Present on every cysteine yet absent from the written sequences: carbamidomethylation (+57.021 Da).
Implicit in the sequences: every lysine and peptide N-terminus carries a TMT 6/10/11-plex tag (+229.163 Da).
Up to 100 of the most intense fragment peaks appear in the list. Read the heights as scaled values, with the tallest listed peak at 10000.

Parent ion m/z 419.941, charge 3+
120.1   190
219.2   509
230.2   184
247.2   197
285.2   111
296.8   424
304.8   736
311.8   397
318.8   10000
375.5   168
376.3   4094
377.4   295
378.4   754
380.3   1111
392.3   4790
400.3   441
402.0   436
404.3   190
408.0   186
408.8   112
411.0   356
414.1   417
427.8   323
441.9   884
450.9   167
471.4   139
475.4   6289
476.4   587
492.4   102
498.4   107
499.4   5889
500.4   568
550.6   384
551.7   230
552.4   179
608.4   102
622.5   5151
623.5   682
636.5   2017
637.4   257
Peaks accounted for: [(311.8, "y3++"), (318.8, "b4++"), (376.3, "y1+"), (377.4, "y1+ 13C"), (380.3, "y4++"), (392.3, "b5++"), (400.3, "b2+"), (441.9, "b6++"), (475.4, "y2+"), (476.4, "y2+ 13C"), (499.4, "b3+"), (500.4, "b3+ 13C"), (622.5, "y3+"), (623.5, "y3+ 13C"), (636.5, "b4+"), (637.4, "b4+ 13C")]
Proposed sequence: VAVHFVK [high, 99%]
Elemental formula: C55[13C]8H102N12[15N]2O12 | Theoretical neutral mass: 1256.8011 Da | Bonds covered: 5 of 6 | Order taken from the database: V1-A2

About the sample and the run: Organism of origin: Homo sapiens. The peptides result from digestion with trypsin. Measured on Orbitrap Fusion Lumos (CID). The fragment scans are low resolution (about ±0.5 m/z).